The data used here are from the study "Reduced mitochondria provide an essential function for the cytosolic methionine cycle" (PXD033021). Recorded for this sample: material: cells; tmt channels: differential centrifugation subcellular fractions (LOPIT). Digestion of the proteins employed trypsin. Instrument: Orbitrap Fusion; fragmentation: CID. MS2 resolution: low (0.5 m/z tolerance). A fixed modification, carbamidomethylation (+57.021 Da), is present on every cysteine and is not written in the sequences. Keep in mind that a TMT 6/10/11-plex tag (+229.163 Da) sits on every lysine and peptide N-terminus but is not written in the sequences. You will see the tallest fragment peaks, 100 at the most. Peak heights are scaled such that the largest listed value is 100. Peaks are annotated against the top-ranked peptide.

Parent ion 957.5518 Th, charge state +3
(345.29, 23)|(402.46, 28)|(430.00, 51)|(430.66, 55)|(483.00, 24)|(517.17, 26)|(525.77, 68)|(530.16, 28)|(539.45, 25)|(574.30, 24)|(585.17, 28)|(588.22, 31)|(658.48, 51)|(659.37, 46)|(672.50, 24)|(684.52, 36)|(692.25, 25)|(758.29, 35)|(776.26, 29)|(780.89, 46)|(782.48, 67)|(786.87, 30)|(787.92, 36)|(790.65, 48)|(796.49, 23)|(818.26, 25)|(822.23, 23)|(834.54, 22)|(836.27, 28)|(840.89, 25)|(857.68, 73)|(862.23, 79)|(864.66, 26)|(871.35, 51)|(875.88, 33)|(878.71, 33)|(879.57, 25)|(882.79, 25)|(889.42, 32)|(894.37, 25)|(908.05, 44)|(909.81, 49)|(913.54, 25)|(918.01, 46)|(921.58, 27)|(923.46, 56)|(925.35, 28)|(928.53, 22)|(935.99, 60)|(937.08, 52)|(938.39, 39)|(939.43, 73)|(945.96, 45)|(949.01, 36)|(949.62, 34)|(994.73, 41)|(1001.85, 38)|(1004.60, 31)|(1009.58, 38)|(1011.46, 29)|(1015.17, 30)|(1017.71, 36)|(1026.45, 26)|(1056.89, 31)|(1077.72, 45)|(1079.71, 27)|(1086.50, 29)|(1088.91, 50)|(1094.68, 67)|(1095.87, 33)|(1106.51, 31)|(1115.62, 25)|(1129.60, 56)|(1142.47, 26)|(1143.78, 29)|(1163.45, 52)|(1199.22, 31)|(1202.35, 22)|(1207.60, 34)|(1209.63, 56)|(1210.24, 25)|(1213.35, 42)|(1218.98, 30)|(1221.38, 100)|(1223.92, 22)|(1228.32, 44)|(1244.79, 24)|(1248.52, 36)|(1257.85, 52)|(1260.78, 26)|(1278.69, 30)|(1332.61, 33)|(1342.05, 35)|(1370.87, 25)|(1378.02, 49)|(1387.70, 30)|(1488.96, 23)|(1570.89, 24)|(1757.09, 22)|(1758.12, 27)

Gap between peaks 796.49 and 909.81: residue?
Gap: 113.32 | Match: leucine or isoleucine (L/I) | Residue mass: 113.08

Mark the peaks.
- 1221.38: y22++
- 1094.68: y9
- 782.48: y21+++
- 909.81: y6
- 1077.72: b8
- 945.96: b17++
- 1248.52: b23++
- 1207.60: y10
- 1095.87: y9 isotope
- 889.42: b15++
- 1106.51: b20++
- 588.22: y3
- 1278.69: y11
- 836.27: b6
- 1260.78: y11-H2O
- 1142.47: b21++
- 483.00: b7++
- 796.49: y5

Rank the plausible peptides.
1) SLPPPDQLGTLEDALGGAIHALVK (prob. 99%)

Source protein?
Uncharacterized protein (PAPYR_1039, A0ABQ8UXB4), residues 109 to 132.

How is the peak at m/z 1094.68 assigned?
Assignment for m/z 1094.68: y9, i.e. the last 9 residues (GGAIHALVK), charge 1+.